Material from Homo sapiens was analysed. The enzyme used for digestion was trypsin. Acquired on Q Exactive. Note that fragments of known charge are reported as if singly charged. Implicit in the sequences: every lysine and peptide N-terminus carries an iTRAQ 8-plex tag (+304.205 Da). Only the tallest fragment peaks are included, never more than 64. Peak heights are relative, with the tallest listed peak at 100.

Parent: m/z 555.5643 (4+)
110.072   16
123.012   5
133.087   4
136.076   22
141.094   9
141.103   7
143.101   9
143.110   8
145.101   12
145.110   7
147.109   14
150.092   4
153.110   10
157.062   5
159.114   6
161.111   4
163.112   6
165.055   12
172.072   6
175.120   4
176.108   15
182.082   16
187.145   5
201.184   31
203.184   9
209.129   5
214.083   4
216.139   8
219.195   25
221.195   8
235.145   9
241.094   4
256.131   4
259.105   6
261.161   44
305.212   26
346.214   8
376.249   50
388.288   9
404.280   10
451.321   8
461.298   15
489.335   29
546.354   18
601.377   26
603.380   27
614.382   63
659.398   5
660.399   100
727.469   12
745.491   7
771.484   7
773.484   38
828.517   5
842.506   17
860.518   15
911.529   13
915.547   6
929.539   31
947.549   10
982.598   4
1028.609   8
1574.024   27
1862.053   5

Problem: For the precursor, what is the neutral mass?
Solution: 2218.228 Da = 4 × (m/z − 1.00728).

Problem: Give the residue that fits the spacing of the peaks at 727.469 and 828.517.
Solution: A gap of 101.048 fits threonine (T), residue mass 101.048.

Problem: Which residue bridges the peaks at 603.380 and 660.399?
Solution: Measured gap 57.019 versus residue mass 57.021: a match to glycine (G).

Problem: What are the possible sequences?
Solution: AIGGGLSSVGGGSSTIKY (99%)

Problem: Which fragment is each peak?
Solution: Y immonium = 136.076, GGG internal = 172.072, y1 = 182.082, GGGS internal = 259.105, intact tag = 305.212, b1 = 376.249, b2 = 489.335, b3 = 546.354, b4 = 603.380, y2 = 614.382, b5 = 660.399, y3 = 727.469, a6 = 745.491, b6 = 773.484, y4 = 828.517, b7-H2O = 842.506, b7 = 860.518, y5 = 915.547, b8-H2O = 929.539, b8 = 947.549, b9-H2O = 1028.609

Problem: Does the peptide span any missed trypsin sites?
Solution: 1 missed, following K17.

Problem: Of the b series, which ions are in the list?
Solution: b1, b2, b3, b4, b5, b6, b7 and b8.